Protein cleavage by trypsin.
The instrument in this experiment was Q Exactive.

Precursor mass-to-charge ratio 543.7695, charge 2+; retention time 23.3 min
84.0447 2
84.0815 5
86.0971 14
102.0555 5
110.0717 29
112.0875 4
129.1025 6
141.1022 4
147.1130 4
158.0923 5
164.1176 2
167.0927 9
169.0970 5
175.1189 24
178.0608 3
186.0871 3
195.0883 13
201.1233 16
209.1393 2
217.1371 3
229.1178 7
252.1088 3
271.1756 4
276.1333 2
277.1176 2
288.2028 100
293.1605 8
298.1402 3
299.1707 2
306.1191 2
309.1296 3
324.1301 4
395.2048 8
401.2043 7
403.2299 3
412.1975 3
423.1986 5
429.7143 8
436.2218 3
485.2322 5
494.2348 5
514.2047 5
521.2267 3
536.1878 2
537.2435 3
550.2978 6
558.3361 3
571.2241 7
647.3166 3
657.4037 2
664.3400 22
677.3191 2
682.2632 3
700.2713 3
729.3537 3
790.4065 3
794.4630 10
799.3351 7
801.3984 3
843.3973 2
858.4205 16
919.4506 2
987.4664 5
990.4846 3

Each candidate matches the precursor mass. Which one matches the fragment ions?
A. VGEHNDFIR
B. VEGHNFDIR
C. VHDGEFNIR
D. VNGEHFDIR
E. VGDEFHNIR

Option B. Matched b and y ions per candidate: 11 for A, 15 for B, 5 for C, 8 for D and 5 for E.

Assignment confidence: high, 99%
Ions assigned: imm. E-H2O 84.04, imm. L/I 86.10, imm. E 102.06, imm. H 110.07, imm. R-NH3 112.09, y(1)-NH3 158.09, int. GH-CO 167.09, y(1) 175.12, int. GH 195.09, a(2) 201.12, b(2) 229.12, int. HN 252.11, y(2)-NH3 271.18, y(2) 288.20, int. EGH-H2O 306.12, int. GHN 309.13, int. EGH 324.13, a(4) 395.20, y(6)(2+) 401.20, y(3) 403.23, b(4) 423.20, y(7)(2+) 429.71, y(8)-H2O(2+) 485.23, y(8)(2+) 494.23, int. HNFD 514.20, b(5) 537.24, y(4) 550.30, y(5)-NH3 647.32, y(5) 664.34, b(7) 799.34, y(6) 801.40, y(7) 858.42, y(8) 987.47